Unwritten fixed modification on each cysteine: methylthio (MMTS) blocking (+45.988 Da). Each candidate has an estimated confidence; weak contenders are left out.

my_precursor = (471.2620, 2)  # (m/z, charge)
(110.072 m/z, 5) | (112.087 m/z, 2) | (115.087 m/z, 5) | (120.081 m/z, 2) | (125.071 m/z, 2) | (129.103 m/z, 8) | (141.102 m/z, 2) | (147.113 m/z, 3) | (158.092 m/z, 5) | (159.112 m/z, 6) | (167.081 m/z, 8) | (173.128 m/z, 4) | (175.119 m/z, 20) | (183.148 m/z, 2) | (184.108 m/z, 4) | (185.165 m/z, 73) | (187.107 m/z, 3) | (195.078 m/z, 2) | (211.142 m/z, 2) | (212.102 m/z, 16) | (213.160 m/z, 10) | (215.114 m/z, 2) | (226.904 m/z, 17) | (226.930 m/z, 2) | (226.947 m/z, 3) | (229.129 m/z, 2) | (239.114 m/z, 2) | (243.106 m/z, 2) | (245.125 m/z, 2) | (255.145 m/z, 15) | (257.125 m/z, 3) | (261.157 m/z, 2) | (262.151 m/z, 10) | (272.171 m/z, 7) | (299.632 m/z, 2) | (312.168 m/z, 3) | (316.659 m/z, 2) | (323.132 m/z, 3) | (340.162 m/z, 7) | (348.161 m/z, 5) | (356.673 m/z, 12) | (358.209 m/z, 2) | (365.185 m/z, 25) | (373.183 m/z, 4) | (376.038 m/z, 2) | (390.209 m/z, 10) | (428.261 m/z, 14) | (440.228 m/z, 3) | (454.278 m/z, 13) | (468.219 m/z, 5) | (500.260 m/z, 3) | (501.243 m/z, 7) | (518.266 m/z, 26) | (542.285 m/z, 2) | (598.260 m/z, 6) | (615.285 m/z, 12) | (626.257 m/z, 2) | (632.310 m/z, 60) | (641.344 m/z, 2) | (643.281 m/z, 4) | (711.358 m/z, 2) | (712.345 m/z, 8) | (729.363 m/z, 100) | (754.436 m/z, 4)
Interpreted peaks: y1 +R at 175.119; y2 +S at 262.151; y3 +Q at 390.209; y4 +Q at 518.266; y5 +N at 632.310; y5++ at 316.659; y6 +P at 729.363; y6++ at 365.185; b2 +VI at 213.160; y1-NH3 at 158.092; y2-NH3 at 245.125; y3-NH3 at 373.183; y4-H2O at 500.260; y4-NH3 at 501.243; y5-NH3 at 615.285; y6-H2O at 711.358; y6-NH3++ at 356.673; a2 at 185.165; int IP-CO at 183.148; int PN-CO at 184.108; int IP at 211.142; int PN at 212.102; int QQ-CO at 229.129; int QQ at 257.125; int PNQ at 340.162; int PNQQ at 468.219; imm R-NH3 at 112.087
Assignment: VIPNQQSR (prob. 99%)
Mods: none
Formula: C39H68N14O13
Precursor mass error: +0.4 ppm
Share of listed intensity explained: 71%
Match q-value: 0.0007
Protein: 55 kDa erythrocyte membrane protein (MPP1, Q00013)
Position in protein: 148-155
Protein's organism: Homo sapiens
Order taken from the database: V1-I2

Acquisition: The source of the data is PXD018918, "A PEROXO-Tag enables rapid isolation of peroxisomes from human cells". Sampled organism(s): Homo sapiens. Sample conditions: strain: HEK293T; material: whole-cell lysate; extract: none (whole-cell digest); pool: Control-PEROXO and HA-PEROXO cells combined, high pH fractionated. Peptides were generated by digestion with trypsin. Run on Q Exactive HF-X.